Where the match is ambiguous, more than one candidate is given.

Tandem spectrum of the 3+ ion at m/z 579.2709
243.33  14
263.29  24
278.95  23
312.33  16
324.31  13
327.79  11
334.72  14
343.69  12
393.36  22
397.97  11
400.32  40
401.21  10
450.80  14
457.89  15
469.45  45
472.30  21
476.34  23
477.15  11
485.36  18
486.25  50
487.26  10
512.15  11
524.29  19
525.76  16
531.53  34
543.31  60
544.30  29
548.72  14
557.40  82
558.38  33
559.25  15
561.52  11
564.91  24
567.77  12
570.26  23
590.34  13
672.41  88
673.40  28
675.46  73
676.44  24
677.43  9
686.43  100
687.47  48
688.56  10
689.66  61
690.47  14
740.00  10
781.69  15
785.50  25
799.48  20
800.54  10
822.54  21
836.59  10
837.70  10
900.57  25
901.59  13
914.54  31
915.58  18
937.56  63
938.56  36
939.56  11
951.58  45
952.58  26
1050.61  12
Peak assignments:
y(2) +HR 312.33
y(3) +C(pam) 486.25
y(4) +A 557.40
y(5) +E 686.43
y(6) +I 799.48
y(6)(2+) 400.32
y(7) +D 914.54
y(7)(2+) 457.89
y(8)(2+) +F 531.53
y(12)(2+) 740.00
b(6) 675.46
b(7) +F 822.54
b(8) +D 937.56
b(8)(2+) 469.45
b(9) +I 1050.61
b(10)(2+) +E 590.34
b(13)(2+) +AC(pam)H 781.69
y(3) M+1 487.26
y(4) M+1 558.38
b(6) M+1 676.44
y(5) M+1 687.47
y(6) M+1 800.54
y(7) M+1 915.58
b(8) M+1 938.56
Candidate sequences: {"TRASC(cam)VFDIEAC(pam)HR": "75%"}
Precursor neutral mass: 1734.791 Da

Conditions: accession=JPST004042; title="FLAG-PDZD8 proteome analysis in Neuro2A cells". Species sampled: Mus musculus. The sample: strain: Neuro2A; material: cells; extract: anti-FLAG immunoprecipitate, SDS-PAGE separated. Proteolysis: trypsin. Instrument = LTQ Orbitrap. The fragment scans are low resolution (about ±0.5 m/z).